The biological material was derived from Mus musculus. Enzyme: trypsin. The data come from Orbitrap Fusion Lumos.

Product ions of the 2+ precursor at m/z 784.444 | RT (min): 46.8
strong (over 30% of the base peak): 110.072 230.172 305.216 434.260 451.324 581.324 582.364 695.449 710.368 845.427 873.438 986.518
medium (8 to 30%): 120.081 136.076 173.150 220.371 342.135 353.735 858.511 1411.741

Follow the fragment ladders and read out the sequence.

Precursor m/z = 784.444, charge = 2+, neutral mass = 1566.873 Da.

With water plus a proton (19.018) as the starting point, the y ladder from the C-terminus reads:
y1 451.324: +432.306 = K(+304.21)
y2 582.364: +131.040 = M
y3 695.449: +113.085 = L/I
y4 858.511: +163.062 = Y
What is left from the last y ion to MH+: 709.37 = a stretch that the mass alone does not identify

Beginning at a proton (1.007), read the b ions from the N-terminus:
b1 434.260: +433.253 = E with the terminal +304.21
b2 581.324: +147.064 = F
b3 710.368: +129.044 = E
b4 873.438: +163.070 = Y
b5 986.518: +113.080 = L/I
Subtract the last b ion from the whole peptide (MH+, less water): 563.35 = a gap, perhaps K(+304.21) + M

The spectrum is assigned to (+304.21)-EFEYLMK(+304.21), calculated mass 1566.861 Da. Caveat: nothing in these steps tells L from I.

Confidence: 99%
Peak annotations: [(710.368, "b3"), (873.438, "b4"), (434.260, "b1"), (451.324, "y1"), (986.518, "b5"), (695.449, "y3"), (582.364, "y2"), (305.216, "cleaved tag"), (581.324, "b2"), (858.511, "y4"), (120.081, "immonium F"), (136.076, "immonium Y")]